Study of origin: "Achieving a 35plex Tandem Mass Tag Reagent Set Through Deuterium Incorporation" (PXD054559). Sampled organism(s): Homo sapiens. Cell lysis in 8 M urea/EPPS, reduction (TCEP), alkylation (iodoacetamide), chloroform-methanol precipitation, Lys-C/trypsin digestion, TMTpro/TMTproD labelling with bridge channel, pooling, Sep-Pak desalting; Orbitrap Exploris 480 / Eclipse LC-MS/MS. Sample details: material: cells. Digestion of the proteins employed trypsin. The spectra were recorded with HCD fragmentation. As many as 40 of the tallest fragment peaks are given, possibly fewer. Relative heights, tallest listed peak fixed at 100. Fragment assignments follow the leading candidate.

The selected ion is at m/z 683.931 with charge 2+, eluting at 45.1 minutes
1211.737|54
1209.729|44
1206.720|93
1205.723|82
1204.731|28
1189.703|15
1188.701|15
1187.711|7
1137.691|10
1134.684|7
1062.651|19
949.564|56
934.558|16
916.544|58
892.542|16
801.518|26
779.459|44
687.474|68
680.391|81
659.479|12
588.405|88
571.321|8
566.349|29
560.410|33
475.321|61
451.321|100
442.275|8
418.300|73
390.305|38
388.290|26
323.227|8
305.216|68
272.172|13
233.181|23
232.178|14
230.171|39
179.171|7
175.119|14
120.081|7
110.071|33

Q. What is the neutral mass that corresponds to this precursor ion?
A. Taking the proton mass 1.00728 off the m/z and then multiplying by 2 gives 1365.847 Da.

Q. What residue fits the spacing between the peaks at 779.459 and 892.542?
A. The peaks are 113.083 apart, matching leucine or isoleucine (L/I) with residue mass 113.084.

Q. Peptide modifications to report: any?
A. Affirmative: a TMTpro tag on the N-terminus and a TMTpro tag on K7.

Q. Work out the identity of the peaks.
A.
451.321: y1
566.349: y2
680.391: y3
779.459: y4
892.542: y5
949.564: y6
418.300: b1
475.321: b2
588.405: b3
687.474: b4
801.518: b5
916.544: b6
390.305: a1
560.410: a3
659.479: a4
305.216: intact tag

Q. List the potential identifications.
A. {"[+304.2071]-LGLVNDK[+304.2071]": "99%"}

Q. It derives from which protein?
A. Regulator of nonsense transcripts 2 (UPF2, Q9HAU5), residues 1011 to 1017.